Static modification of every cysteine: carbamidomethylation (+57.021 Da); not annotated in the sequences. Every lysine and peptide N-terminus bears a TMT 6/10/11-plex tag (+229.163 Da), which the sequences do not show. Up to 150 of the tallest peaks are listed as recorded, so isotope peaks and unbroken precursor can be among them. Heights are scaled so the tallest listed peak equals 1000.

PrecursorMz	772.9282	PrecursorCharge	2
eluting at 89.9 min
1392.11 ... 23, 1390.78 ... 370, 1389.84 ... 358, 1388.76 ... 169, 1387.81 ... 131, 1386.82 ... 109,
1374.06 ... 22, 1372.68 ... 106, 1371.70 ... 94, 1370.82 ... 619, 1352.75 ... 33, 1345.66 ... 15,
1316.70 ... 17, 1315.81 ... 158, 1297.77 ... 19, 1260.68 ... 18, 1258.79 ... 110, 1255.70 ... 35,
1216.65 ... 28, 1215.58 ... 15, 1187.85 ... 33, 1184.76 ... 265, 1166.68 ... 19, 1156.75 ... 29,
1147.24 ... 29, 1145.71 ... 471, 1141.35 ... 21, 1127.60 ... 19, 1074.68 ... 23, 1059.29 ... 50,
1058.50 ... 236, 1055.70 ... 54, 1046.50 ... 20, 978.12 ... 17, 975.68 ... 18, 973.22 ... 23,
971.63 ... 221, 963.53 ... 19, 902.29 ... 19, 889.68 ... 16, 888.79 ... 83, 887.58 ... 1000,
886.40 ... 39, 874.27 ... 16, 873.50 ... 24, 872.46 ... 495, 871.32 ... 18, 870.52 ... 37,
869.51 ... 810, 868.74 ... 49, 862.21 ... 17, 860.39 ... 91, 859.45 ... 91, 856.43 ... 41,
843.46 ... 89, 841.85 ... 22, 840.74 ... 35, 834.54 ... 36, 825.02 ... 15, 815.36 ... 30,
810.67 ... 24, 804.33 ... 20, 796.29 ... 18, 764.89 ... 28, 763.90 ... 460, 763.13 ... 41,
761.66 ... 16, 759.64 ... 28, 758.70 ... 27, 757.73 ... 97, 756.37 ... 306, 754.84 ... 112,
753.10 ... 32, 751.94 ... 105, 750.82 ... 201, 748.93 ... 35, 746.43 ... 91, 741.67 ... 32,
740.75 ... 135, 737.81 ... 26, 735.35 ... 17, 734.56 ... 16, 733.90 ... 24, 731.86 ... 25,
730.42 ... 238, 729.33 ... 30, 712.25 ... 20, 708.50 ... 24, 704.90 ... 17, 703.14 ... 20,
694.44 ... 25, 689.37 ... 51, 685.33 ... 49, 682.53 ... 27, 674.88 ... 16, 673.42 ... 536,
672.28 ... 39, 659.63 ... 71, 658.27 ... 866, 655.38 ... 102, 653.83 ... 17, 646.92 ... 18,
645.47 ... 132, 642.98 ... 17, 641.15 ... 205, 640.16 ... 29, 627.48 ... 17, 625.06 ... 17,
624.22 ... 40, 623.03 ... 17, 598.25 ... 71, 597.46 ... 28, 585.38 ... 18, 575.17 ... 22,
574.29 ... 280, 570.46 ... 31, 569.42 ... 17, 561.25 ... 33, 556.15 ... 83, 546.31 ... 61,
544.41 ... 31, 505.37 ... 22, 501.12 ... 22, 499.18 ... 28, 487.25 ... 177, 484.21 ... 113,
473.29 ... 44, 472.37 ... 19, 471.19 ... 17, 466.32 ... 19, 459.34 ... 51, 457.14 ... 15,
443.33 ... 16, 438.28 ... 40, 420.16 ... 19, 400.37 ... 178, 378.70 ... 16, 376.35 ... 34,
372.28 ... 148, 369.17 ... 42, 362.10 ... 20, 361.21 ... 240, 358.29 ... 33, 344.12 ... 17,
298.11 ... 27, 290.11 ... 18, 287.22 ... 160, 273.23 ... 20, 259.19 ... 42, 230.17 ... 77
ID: GLSSVTIPAEADR
Conf.: near certain
Close rivals: none in contention
Mods: only the fixed ones; Formula: C63[13C]4H114N17[15N]O23; Error: +0.6 ppm; Matched intensity: 60%; Cleavages seen: 11 of 12; From protein: Uncharacterized protein (PAPYR_7904, A0ABQ8UBX3); Location: 30-42; Protein's organism: Paratrimastix pyriformis; Observed mass: 1543.842 Da
Fragment assignments:
| m/z | ion |
|---|---|
| 259.19 | a1 |
| 273.23 | y2-NH3 |
| 287.22 | b1 |
| 361.21 | y3 |
| 362.10 | y3 iso1 |
| 372.28 | a2 |
| 400.37 | b2 |
| 459.34 | a3 |
| 473.29 | y4-NH3 |
| 487.25 | b3 |
| 546.31 | a4 |
| 561.25 | y5 |
| 574.29 | b4 |
| 575.17 | b4 iso1 |
| 645.47 | a5 |
| 655.38 | b5-H2O |
| 658.27 | y6 |
| 673.42 | b5 |
| 756.37 | b6-H2O |
| 763.90 | precursor-H2O 2+ |
| 869.51 | b7-H2O |
| 870.52 | b7-H2O iso1 |
| 872.46 | y8 |
| 873.50 | y8 iso1 |
| 887.58 | b7 |
| 971.63 | y9 |
| 1055.70 | b9 |
| 1058.50 | y10 |
| 1145.71 | y11 |
| 1184.76 | b10 |
| 1255.70 | b11 |
| 1258.79 | y12 |
| 1352.75 | b12-H2O |
| 1370.82 | b12 |
| 1371.70 | b12 iso1 |

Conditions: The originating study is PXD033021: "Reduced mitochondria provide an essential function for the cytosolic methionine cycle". Biological source: Paratrimastix pyriformis. Sample details: material: cells; tmt channels: differential centrifugation subcellular fractions (LOPIT). Digestion enzyme: trypsin. Fragment spectra were generated by CID and measured on Orbitrap Fusion. Low-resolution MS/MS; allow 0.5 m/z on fragment masses.